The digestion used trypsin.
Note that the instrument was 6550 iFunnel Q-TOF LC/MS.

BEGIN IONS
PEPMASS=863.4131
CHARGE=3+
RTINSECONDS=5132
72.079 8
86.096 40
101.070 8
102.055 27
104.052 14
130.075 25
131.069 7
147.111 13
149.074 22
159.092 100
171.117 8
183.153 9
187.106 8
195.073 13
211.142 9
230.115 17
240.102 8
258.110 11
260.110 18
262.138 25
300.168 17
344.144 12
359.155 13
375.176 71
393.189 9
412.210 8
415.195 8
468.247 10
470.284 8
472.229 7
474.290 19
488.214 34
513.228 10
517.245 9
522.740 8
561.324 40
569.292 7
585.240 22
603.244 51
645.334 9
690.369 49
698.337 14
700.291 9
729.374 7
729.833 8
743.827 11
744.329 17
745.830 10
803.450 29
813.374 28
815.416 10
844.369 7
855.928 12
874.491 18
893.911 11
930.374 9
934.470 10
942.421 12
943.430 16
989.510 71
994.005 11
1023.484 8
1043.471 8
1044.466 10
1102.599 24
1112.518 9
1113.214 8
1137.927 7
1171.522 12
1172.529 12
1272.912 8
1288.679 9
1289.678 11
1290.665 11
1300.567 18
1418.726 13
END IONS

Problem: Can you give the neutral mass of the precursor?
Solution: Computed: 2587.217 Da. Method: (m/z − 1.00728) × 3.

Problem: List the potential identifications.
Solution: MQDLDPIETQEWLDALESVLDK - secure, 99%

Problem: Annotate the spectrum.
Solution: 72.079 V immonium | 86.096 L/I immonium | 101.070 Q immonium | 102.055 E immonium | 104.052 M immonium | 147.111 y1 | 159.092 W immonium | 187.106 SV internal | 211.142 PI internal | 258.110 QE internal | 260.110 b2 | 262.138 y2 | 300.168 WL internal | 344.144 DLD internal | 359.155 ETQ internal | 415.195 WLD internal | 474.290 y4 | 488.214 b4 | 561.324 y5 | 569.292 PIETQ internal | 585.240 b5-H2O | 603.244 b5 | 690.369 y6 | 698.337 PIETQE internal | 700.291 b6 | 803.450 y7 | 813.374 b7 | 815.416 y14-NH3++ | 874.491 y8 | 942.421 b8 | 989.510 y9 | 1043.471 b9 | 1044.466 b9 13C | 1102.599 y10 | 1171.522 b10 | 1172.529 b10 13C | 1288.679 y11 | 1289.678 y11 13C | 1300.567 b11

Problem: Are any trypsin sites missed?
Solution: Missed sites: 0.

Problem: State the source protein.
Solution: Pyruvate dehydrogenase E1 component (aceE, Q88QZ5), residues 1 to 22.

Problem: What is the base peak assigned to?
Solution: For m/z 159.092, the assignment is W immonium: the immonium ion of tryptophan.

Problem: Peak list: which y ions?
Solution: y1, y2, y4, y5, y6, y7, y8, y9, y10 and y11.